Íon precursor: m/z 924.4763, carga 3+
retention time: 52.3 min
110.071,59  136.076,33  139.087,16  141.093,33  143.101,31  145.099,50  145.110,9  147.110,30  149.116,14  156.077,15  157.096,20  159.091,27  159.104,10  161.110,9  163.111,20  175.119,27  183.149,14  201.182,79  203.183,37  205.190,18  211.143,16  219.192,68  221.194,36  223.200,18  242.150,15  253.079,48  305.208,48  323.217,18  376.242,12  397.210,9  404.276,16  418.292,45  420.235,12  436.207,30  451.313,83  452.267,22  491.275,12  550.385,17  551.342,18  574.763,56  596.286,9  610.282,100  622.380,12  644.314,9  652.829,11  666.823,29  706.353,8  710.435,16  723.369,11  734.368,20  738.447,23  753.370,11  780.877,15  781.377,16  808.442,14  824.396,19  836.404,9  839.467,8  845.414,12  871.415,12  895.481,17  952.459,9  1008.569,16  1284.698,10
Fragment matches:
mz,ion
451.313,y1
550.385,y2
738.447,y4
420.235,b1
734.368,b5
871.415,b6
436.207,b6(2+)
574.763,b8(2+)
610.282,b9(2+)
666.823,b10(2+)
723.369,b11(2+)
780.877,b12(2+)
836.404,b13-17(2+)
952.459,b15-17(2+)
110.071,immonium H
136.076,immonium Y
305.208,intact tag
781.377,b12(2+) iso1
Best match: [+304.2054]-DEGGAHYNAIIDQMTLGMVK[+304.2054], confident
Formula: C106[13C]14H195N31[15N]2O37S2
Precursor error: -6.2 ppm
Intensity explained: 37%
Backbone bonds with an ion: 11 of 19
Species: Penaeus vannamei
Observed mass: 2770.407 Da
Cleavage: one end was not made by the enzyme
Order not shown by the fragments: E2-A5, Y7-N8, Q13-L16, G17-M18

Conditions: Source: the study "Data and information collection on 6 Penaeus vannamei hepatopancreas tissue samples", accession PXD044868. The sample comes from Penaeus vannamei. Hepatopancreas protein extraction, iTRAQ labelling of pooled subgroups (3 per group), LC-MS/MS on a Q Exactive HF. Experimental condition: material: hepatopancreas; treatment: white spot syndrome virus infection; time: 12 h post infection. Cleaved with trypsin. The peptides were measured on Q Exactive HF.